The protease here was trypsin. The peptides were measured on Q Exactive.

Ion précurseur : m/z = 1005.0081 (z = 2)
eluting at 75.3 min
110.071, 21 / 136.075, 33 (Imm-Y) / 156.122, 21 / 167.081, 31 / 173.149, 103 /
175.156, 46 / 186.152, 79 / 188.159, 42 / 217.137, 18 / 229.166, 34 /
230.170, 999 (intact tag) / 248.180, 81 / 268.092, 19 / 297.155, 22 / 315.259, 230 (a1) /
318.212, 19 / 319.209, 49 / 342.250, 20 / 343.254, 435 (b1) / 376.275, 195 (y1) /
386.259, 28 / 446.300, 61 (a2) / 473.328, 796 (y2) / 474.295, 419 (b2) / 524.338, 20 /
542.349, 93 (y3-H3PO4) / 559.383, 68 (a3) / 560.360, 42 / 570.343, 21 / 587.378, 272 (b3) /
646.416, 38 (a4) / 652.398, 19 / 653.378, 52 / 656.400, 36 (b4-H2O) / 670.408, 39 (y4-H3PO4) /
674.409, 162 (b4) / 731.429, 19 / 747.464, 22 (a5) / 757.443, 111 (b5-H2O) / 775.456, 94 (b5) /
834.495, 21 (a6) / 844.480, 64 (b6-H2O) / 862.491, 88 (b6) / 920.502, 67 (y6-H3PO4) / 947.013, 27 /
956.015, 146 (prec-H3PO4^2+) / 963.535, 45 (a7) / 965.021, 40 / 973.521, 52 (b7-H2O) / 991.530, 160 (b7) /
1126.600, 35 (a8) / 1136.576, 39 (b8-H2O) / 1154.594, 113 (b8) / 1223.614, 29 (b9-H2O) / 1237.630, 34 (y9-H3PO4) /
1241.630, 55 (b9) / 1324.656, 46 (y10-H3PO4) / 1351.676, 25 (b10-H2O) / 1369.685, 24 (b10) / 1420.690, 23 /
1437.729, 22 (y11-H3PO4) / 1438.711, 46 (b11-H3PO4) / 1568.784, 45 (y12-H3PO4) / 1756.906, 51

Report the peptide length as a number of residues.
Residues: 13.

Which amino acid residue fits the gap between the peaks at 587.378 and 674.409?
A difference of 87.031 is observed; it matches serine (S), residue mass 87.032.

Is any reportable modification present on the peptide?
Yes. To be listed: a TMT 6/10/11-plex tag on the N-terminus, phosphorylation on S11 and a TMT 6/10/11-plex tag on K13.

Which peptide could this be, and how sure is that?
[+229.1629]-LMLSTSEYSQS[+79.9663]PK[+229.1629]
Reliability: 0.98

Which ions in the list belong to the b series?
b1, b2, b3, b4, b5, b6, b7, b8, b9 and b10.

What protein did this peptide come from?
TP53-binding protein 1 (TP53BP1, Q12888), residues 515 to 527.

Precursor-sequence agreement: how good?
Theoretical m/z = 1005.0070, thus error = +1.1 ppm.